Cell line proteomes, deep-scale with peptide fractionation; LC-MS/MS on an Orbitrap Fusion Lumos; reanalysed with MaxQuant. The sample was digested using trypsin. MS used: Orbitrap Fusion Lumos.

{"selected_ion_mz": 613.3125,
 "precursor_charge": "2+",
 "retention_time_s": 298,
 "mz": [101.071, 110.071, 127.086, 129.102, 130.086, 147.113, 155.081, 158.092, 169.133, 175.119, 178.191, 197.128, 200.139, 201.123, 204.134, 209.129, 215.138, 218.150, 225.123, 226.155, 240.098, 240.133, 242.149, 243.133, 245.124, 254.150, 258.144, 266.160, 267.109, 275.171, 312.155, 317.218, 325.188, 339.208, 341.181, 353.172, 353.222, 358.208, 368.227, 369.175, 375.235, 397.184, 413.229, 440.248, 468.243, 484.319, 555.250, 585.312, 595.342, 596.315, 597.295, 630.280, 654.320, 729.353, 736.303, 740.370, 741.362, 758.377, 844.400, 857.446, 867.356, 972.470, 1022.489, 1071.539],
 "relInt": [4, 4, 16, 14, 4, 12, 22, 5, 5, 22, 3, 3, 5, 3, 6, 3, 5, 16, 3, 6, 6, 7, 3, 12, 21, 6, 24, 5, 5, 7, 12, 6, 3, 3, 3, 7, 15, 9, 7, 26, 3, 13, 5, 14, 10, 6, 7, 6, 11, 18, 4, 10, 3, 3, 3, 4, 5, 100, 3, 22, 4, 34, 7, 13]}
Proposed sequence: GPVDVPGREDGK
Probability: 0.99
Next best: none
PTMs: none | Molecular formula: C51H84N16O19 | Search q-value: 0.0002 | Observed mass: 1224.610 Da
Ions assigned: 758.377 = y7 | 972.470 = y9 | 369.175 = b4 | 857.446 = y8 | 155.081 = b2 | 127.086 = a2 | 440.248 = a5 | 129.102 = y1-H2O | 1071.539 = y10 | 147.113 = y1 | 312.155 = internal PVD | 468.243 = b5 | 1022.489 = b10 | 555.250 = internal PGRED | 254.150 = b3 | 226.155 = a3 | 204.134 = y2 | 169.133 = internal PV-CO | 130.086 = y1-NH3 | 740.370 = y7-H2O | 341.181 = a4 | 197.128 = internal PV